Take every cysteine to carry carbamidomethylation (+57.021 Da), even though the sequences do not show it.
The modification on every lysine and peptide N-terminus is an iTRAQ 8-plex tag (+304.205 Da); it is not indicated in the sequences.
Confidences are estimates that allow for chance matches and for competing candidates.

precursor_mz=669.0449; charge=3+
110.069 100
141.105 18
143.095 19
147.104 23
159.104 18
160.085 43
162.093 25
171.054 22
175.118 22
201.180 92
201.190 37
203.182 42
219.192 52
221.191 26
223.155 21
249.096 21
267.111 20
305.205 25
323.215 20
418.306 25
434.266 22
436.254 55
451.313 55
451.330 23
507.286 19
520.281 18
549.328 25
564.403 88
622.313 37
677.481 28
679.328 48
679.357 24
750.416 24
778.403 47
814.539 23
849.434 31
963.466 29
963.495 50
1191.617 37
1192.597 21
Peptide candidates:
#1 MADGVANVEHILK (0.90)
Mods: only the fixed ones
Theoretical neutral mass: 2004.1288 Da
Precursor mass error: -7.9 ppm
Explained intensity: 45%
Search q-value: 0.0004
Organism: Mus musculus
Neutral mass: 2004.113 Da
Ion assignments:
110.069 100 immonium H
141.105 18 none
143.095 19 none
147.104 23 none
159.104 18 none
160.085 43 none
162.093 25 none
171.054 22 none
175.118 22 none
201.180 92 none
201.190 37 none
203.182 42 none
219.192 52 none
221.191 26 none
223.155 21 none
249.096 21 none
267.111 20 none
305.205 25 none
323.215 20 none
418.306 25 none
434.266 22 none
436.254 55 b_1
451.313 55 y_1
451.330 23 none
507.286 19 b_2
520.281 18 none
549.328 25 none
564.403 88 y_2
622.313 37 b_3
677.481 28 y_3
679.328 48 b_4
679.357 24 none
750.416 24 none
778.403 47 b_5
814.539 23 y_4
849.434 31 b_6
963.466 29 none
963.495 50 b_7
1191.617 37 b_9
1192.597 21 none

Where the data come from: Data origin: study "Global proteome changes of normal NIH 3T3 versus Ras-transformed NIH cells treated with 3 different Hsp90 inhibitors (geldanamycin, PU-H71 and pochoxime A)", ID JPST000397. Organism of origin: Mus musculus. Recorded for this sample: material: cultured fibroblast cells; time: 24 h treatment; medium: DMEM with 10% fetal bovine serum; mixed in run: normal NIH-3T3 and Ras-transformed NIH-3T3 cells treated with vehicle (DMSO), geldanamycin, PU-H71 or pochoxime A. Peptides were generated by digestion with trypsin. Spectra from TripleTOF 5600.